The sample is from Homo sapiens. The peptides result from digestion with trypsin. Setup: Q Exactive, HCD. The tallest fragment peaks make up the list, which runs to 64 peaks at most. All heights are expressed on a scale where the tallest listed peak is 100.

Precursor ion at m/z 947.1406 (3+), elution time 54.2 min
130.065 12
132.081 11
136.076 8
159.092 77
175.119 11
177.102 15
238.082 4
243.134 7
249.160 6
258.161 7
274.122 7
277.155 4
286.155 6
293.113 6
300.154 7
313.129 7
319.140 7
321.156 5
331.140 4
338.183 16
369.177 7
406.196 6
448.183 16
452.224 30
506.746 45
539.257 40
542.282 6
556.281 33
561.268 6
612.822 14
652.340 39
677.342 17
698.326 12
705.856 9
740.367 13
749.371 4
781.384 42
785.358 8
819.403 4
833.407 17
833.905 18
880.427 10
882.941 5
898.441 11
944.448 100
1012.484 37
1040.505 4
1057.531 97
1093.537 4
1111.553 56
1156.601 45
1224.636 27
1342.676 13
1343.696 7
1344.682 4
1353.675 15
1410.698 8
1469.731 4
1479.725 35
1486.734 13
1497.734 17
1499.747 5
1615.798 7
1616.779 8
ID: [Carbamidomethyl]-FNEIHSLNVLEGSWVLYELSNYR
How sure: doubtful, 35%
Other possibilities: anything else, leaning, 65%
What each peak is:
175.119: y1
338.183: y2
452.224: y3
539.257: y4
652.340: y5
781.384: y6
944.448: y7
1057.531: y8
1156.601: y9
1342.676: y10
1486.734: y12
319.140: b2
448.183: b3
561.268: b4
698.326: b5
785.358: b6
898.441: b7
1012.484: b8
506.746: b8^2+
1111.553: b9
556.281: b9^2+
1224.636: b10
612.822: b10^2+
1353.675: b11
677.342: b11^2+
1410.698: b12
705.856: b12^2+
1497.734: b13
749.371: b13^2+
321.156: y2-NH3
1040.505: y8-NH3
880.427: b7-H2O
1093.537: b9-H2O
1479.725: b13-H2O
740.367: b13-H2O^2+
833.407: b14-H2O^2+
882.941: b15-H2O^2+
177.102: a1
1469.731: a13
243.134: int(EI)
249.160: int(LY-CO)
258.161: int(WV-CO)
277.155: int(LY)
286.155: int(WV)
293.113: int(YE)
300.154: int(LEG)
313.129: int(GSW-H2O)
331.140: int(GSW)
406.196: int(LYE)
136.076: immonium Y
159.092: immonium W
833.905: b14-H2O^2+ M+1